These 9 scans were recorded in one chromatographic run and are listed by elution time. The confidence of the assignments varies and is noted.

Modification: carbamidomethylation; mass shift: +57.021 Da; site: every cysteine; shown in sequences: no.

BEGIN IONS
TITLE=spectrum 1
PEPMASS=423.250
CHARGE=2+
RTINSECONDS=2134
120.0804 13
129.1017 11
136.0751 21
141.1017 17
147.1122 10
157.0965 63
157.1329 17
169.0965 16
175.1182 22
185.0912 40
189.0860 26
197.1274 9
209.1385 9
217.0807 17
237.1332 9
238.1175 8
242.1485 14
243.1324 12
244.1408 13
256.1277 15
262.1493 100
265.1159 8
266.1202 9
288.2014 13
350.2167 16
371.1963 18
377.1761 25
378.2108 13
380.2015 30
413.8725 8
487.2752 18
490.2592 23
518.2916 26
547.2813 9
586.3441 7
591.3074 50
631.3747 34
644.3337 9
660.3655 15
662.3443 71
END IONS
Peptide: HVLHVQL (prob. 50%)
Fragment annotation:
| m/z | ion |
|---|---|
| 237.1332 | b2 |
| 350.2167 | b3 |
| 487.2752 | b4 |
| 244.1408 | b4++ |
| 586.3441 | b5 |
| 242.1485 | y2-H2O |
| 243.1324 | y2-NH3 |
| 209.1385 | a2 |

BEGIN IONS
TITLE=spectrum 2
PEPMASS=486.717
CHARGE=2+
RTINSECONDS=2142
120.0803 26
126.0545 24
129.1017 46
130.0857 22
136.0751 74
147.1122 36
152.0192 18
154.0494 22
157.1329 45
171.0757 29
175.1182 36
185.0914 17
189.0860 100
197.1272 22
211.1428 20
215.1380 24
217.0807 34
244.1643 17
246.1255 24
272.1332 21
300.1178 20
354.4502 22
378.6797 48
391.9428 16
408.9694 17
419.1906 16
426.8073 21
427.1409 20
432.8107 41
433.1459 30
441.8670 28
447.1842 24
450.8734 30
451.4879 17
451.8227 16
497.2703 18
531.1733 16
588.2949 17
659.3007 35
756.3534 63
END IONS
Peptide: SEPSDFYK (prob. 45%)
Fragment annotation:
| m/z | ion |
|---|---|
| 147.1122 | y1 |
| 659.3007 | y5 |
| 756.3534 | y6 |
| 378.6797 | y6++ |
| 217.0807 | b2 |
| 129.1017 | y1-H2O |
| 130.0857 | y1-NH3 |
| 189.0860 | a2 |
| 300.1178 | PSD internal |
| 447.1842 | PSDF internal |
| 120.0803 | immonium F |
| 136.0751 | immonium Y |

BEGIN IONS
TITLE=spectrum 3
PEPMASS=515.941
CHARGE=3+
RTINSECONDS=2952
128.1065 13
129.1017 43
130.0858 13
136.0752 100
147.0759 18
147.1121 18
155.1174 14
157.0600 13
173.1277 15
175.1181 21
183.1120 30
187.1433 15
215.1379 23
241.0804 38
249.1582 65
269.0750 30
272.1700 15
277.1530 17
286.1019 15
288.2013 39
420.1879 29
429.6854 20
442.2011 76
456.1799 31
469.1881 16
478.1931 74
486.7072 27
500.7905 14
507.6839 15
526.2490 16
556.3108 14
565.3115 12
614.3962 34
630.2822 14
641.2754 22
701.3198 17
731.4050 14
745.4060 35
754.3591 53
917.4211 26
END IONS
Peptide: SSELEGDTITLKPR (prob. 90%)
PTMs: none
Matched intensity: 14%
Stretches of unproven order: S1-L4, G6-I9, T10-K12
Fragment annotation:
| m/z | ion |
|---|---|
| 175.1181 | y1 |
| 272.1700 | y2 |
| 614.3962 | y5 |
| 500.7905 | y9++ |
| 565.3115 | y10++ |
| 556.3108 | y10-H2O++ |
| 157.0600 | b2-H2O |
| 286.1019 | b3-H2O |
| 147.0759 | a2 |

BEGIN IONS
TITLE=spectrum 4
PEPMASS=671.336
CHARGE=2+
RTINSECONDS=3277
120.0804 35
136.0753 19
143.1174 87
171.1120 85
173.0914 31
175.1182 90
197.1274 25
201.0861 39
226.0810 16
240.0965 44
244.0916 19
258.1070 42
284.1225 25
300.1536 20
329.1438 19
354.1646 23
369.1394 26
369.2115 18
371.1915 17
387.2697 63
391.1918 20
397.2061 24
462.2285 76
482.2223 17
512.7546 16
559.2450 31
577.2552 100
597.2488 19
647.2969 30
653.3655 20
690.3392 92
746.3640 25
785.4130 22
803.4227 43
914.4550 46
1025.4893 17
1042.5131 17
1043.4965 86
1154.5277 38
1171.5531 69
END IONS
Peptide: VAEQE[-18.0106]LLDASER (prob. 90%)
PTMs: dehydration on E5
Matched intensity: 70%
Stretches of unproven order: V1-A2, S10-E11
Fragment annotation:
| m/z | ion |
|---|---|
| 175.1182 | y1 |
| 391.1918 | y3 |
| 462.2285 | y4 |
| 577.2552 | y5 |
| 690.3392 | y6 |
| 803.4227 | y7 |
| 914.4550 | y8 |
| 1042.5131 | y9 |
| 1171.5531 | y10 |
| 171.1120 | b2 |
| 300.1536 | b3 |
| 559.2450 | y5-H2O |
| 785.4130 | y7-H2O |
| 1025.4893 | y9-NH3 |
| 512.7546 | y9-H2O++ |
| 1154.5277 | y10-NH3 |
| 143.1174 | a2 |
| 173.0914 | AE-CO internal |
| 201.0861 | AE internal |
| 240.0965 | QE[-18.0106] internal |
| 258.1070 | EQ internal |
| 329.1438 | AEQ internal |
| 369.1394 | EQE[-18.0106] internal |
| 482.2223 | EQE[-18.0106]L internal |

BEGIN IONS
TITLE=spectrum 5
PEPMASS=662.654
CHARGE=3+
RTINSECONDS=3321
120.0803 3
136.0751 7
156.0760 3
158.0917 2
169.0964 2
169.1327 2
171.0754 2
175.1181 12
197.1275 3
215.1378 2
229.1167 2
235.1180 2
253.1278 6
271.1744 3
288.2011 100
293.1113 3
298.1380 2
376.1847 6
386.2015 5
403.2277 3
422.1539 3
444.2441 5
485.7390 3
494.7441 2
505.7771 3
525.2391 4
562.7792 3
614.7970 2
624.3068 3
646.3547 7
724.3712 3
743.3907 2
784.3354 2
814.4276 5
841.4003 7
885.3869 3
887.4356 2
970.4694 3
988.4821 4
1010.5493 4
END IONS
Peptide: EIRPGGNYTITCVGNTPH (prob. 99%)
PTMs: only the fixed ones
Matched intensity: 20%
Stretches of unproven order: E1-N7, G14-T16
Fragment annotation:
| m/z | ion |
|---|---|
| 156.0760 | y1 |
| 253.1278 | y2 |
| 525.2391 | y5 |
| 624.3068 | y6 |
| 784.3354 | y7 |
| 885.3869 | y8 |
| 724.3712 | b7 |
| 887.4356 | b8 |
| 988.4821 | b9 |
| 494.7441 | b9++ |
| 235.1180 | y2-H2O |
| 970.4694 | b9-H2O |
| 485.7390 | b9-H2O++ |
| 215.1378 | a2 |
| 136.0751 | immonium Y |

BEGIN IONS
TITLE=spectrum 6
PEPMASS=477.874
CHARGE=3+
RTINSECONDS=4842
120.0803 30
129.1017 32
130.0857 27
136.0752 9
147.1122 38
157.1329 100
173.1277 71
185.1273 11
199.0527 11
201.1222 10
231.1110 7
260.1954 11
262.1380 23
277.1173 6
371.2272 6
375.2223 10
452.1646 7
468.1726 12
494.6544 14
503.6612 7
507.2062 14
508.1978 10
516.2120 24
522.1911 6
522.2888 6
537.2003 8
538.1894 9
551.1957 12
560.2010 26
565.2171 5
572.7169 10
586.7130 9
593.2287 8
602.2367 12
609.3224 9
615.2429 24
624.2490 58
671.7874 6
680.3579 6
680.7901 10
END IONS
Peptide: AITDAAMMAEELK and a calcium ion in place of two protons (+37.947 Da), position not fixed by the fragments (prob. 40%)
Fragment annotation:
| m/z | ion |
|---|---|
| 147.1122 | y1 |
| 260.1954 | y2 |
| 516.2120 | y9++ |
| 624.2490 | y11++ |
| 680.7901 | y12++ |
| 185.1273 | b2 |
| 129.1017 | y1-H2O |
| 130.0857 | y1-NH3 |
| 371.2272 | y3-H2O |
| 507.2062 | y9-H2O++ |
| 565.2171 | y10-NH3++ |
| 615.2429 | y11-H2O++ |
| 671.7874 | y12-H2O++ |
| 157.1329 | a2 |

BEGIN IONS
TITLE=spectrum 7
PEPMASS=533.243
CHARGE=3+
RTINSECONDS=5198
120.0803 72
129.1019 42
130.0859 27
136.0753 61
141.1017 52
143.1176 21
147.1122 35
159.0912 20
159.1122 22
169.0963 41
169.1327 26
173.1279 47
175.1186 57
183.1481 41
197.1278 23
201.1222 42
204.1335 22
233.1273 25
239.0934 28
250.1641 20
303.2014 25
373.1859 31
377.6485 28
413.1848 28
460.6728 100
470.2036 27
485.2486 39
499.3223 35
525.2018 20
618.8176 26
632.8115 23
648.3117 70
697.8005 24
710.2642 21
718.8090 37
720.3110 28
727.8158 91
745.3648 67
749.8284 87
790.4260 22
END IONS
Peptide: VSELTEGVPYYFR + a calcium ion in place of two protons (+37.947 Da) (site open) (prob. 40%)
Fragment annotation:
| m/z | ion |
|---|---|
| 175.1186 | y1 |
| 485.2486 | y3 |
| 648.3117 | y4 |
| 745.3648 | y5 |
| 373.1859 | y5++ |
| 749.8284 | y12++ |
| 697.8005 | y11-NH3++ |
| 169.0963 | b2-H2O |
| 159.1122 | a2 |
| 120.0803 | immonium F |
| 136.0753 | immonium Y |

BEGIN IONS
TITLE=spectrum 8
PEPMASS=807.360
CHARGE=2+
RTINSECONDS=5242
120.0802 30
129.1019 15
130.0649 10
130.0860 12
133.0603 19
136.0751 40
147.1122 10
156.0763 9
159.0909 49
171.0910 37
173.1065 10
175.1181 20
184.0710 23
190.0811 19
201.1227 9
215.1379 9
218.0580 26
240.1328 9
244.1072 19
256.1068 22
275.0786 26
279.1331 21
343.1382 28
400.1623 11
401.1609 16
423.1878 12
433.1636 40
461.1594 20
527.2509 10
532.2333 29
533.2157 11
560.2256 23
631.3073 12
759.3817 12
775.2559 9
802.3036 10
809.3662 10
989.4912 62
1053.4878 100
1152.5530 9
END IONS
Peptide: GCGWVPFGSLEM[+15.9949]EK picked at isotope +1 (prob. 99%)
PTMs: oxidation on M12
Matched intensity: 57%
Stretches of unproven order: G1-C2, P6-F7, G8-E11, M12-E13
Fragment annotation:
| m/z | ion |
|---|---|
| 147.1122 | y1 |
| 423.1878 | y3 |
| 809.3662 | y7 |
| 1053.4878 | y9 |
| 527.2509 | y9++ |
| 1152.5530 | y10 |
| 218.0580 | b2 |
| 275.0786 | b3 |
| 461.1594 | b4 |
| 560.2256 | b5 |
| 129.1019 | y1-H2O |
| 130.0860 | y1-NH3 |
| 989.4912 | y9-CH4SO |
| 433.1636 | a4 |
| 532.2333 | a5 |
| 631.3073 | PFGSLE internal |
| 120.0802 | immonium F |
| 159.0909 | immonium W |

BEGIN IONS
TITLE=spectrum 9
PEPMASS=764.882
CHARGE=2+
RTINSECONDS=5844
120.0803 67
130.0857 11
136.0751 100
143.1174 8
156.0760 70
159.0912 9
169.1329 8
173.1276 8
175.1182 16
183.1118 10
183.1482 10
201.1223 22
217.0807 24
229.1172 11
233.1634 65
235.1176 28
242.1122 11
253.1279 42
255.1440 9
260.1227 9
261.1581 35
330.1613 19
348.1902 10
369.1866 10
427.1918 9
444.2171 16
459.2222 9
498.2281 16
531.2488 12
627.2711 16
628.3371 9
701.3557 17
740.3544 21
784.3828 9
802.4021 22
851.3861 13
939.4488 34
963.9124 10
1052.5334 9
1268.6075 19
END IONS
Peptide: FLSELAQLEENVH (prob. 99%)
PTMs: none
Matched intensity: 55%
Stretches of unproven order: F1-L2, A6-Q7
Fragment annotation:
| m/z | ion |
|---|---|
| 156.0760 | y1 |
| 255.1440 | y2 |
| 369.1866 | y3 |
| 498.2281 | y4 |
| 627.2711 | y5 |
| 740.3544 | y6 |
| 939.4488 | y8 |
| 1052.5334 | y9 |
| 1268.6075 | y11 |
| 261.1581 | b2 |
| 348.1902 | b3 |
| 851.3861 | y7-NH3 |
| 459.2222 | b4-H2O |
| 233.1634 | a2 |
| 173.1276 | LS-CO internal |
| 183.1118 | LS-H2O internal |
| 201.1223 | LS internal |
| 217.0807 | SE internal |
| 120.0803 | immonium F |

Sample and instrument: The origin of the sample is Mus musculus. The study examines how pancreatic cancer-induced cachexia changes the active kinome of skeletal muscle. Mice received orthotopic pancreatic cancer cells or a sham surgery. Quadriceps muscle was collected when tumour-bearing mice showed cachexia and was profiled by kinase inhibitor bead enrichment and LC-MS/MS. Peptides were produced with trypsin as the protease. Spectra from Q Exactive HF, fragmentation method HCD.